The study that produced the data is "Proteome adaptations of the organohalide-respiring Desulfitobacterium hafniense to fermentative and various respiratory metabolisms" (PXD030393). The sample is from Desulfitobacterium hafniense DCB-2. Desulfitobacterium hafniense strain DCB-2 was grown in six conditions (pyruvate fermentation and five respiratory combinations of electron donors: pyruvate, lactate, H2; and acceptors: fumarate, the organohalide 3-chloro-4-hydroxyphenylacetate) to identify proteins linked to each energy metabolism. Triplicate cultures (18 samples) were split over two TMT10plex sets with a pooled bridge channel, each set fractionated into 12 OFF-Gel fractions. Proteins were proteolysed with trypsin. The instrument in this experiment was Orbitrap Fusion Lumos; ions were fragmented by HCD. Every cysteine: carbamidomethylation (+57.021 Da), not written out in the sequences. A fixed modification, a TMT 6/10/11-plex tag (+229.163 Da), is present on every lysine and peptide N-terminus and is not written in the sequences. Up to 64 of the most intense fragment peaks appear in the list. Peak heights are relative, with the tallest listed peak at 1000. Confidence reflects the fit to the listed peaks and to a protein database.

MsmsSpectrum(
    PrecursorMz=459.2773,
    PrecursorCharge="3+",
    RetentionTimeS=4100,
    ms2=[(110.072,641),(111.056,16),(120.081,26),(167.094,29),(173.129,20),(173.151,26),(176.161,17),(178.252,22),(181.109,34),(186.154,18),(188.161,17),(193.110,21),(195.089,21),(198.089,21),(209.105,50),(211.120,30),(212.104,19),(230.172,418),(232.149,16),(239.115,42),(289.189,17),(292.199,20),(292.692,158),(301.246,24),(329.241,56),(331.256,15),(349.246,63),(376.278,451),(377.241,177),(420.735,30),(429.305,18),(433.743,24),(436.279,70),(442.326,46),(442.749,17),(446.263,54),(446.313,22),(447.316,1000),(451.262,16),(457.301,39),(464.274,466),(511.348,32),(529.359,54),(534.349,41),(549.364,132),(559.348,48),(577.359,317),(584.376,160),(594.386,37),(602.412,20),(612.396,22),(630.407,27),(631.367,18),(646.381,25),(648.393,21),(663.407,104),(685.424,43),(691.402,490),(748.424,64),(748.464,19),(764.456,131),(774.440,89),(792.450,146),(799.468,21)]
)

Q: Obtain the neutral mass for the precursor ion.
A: M = (m/z − 1.00728) × 3 = 1374.810 Da.

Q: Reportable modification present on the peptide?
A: No.

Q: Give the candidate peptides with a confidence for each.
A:
1. FSLNTHAK | 99%

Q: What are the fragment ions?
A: imm. H (110.072), imm. F (120.081), int HA-28 (181.109), int HA (209.105), int TH-28 (211.120), whole tag (230.172), int TH (239.115), y(3)(2+) (292.692), a(1) (349.246), y(1) (376.278), b(1) (377.241), y(2)-18 (429.305), a(2) (436.279), b(2)-18 (446.263), y(2) (447.316), b(2) (464.274), a(3) (549.364), b(3)-18 (559.348), b(3) (577.359), y(3) (584.376), a(4) (663.407), y(4) (685.424), b(4) (691.402), a(5) (764.456), b(5)-18 (774.440), b(5) (792.450), y(5) (799.468)
Probably mixed in: VLSTPNSAK, charge 3, m/z 458.95; its peaks: b(2) (442.326), b(3) (529.359), y(3) (534.349), b(4) (630.407), y(4) (648.393)